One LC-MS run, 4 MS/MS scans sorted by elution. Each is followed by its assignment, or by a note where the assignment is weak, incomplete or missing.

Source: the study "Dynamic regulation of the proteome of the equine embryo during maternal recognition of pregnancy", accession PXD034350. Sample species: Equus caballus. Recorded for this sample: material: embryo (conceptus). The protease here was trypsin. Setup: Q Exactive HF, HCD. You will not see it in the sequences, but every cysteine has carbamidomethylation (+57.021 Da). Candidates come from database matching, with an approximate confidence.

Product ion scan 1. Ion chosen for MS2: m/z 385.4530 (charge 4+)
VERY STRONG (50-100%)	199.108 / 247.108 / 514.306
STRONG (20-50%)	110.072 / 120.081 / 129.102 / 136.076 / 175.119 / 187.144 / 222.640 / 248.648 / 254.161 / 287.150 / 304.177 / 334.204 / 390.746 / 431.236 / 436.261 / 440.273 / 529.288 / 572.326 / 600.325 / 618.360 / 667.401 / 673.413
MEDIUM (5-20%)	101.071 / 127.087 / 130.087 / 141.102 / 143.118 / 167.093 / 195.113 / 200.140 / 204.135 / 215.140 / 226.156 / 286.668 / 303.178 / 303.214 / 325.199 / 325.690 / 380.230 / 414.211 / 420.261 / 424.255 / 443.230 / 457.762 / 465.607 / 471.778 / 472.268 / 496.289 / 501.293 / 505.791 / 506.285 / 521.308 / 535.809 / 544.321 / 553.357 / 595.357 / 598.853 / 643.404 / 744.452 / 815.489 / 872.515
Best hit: no confident match
Observed mass: 1537.783 Da

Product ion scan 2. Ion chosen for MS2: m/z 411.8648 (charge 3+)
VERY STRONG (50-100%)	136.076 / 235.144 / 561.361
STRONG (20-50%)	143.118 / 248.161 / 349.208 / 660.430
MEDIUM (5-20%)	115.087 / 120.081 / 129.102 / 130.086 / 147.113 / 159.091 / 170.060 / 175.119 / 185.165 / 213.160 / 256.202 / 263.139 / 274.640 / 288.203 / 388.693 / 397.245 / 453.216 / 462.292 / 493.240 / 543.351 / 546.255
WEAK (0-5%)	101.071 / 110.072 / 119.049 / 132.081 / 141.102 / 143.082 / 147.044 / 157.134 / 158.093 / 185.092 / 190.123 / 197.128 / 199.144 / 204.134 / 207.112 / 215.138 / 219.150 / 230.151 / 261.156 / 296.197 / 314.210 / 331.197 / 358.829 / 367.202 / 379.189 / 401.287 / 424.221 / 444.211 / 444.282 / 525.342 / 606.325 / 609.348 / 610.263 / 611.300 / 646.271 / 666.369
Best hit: AAWEIDCGRR (prob. 85%)
Error: +0.4 ppm | Observed mass: 1232.573 Da
Explained peaks: 115.087 is a2+, 143.082 is b2+, 158.093 is y1-NH3+, 159.091 is Imm-W, 175.119 is y1+, 274.640 is y4++, 388.693 is y6++, 444.211 is y7-H2O++, 453.216 is y7++, 546.255 is y8++, 646.271 is y5-NH3+

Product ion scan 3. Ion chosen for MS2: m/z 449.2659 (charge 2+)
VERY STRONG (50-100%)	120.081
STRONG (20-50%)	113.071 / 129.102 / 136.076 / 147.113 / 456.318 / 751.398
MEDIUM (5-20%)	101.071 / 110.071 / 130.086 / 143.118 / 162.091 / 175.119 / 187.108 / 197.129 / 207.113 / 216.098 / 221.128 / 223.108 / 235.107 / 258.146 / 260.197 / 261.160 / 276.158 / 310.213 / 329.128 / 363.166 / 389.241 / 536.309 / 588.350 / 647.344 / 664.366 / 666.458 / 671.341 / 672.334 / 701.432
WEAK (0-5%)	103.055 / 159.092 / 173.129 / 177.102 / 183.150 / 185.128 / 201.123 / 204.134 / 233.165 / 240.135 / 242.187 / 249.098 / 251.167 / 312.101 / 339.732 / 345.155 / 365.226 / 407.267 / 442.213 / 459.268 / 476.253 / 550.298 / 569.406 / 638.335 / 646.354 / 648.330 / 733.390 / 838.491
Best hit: unassigned
Observed mass: 896.517 Da

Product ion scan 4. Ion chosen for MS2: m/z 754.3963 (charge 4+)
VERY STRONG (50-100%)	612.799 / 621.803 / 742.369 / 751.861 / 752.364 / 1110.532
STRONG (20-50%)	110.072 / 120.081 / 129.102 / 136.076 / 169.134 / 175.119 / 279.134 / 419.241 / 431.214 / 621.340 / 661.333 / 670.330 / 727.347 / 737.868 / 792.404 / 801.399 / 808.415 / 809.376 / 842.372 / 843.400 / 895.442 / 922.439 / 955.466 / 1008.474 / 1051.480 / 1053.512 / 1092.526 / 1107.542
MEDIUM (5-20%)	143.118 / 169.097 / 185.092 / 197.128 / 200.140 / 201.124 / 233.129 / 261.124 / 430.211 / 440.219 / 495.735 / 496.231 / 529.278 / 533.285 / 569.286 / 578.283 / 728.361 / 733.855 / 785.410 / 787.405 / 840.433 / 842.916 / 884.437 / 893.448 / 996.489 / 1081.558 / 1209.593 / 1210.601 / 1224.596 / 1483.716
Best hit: no peptide assigned
Observed mass: 3013.556 Da
Part of the spectrum fits: HQFRPSFPASSPYVTTVGGTSFQNPFR (4+, m/z 753.87): 175.119 is y1+, 419.241 is y3+, 533.285 is y4+, 808.415 is y6+, 895.442 is y7+, 996.489 is y8+, 1053.512 is y9+, 1110.532 is y10+, 1209.593 is y11+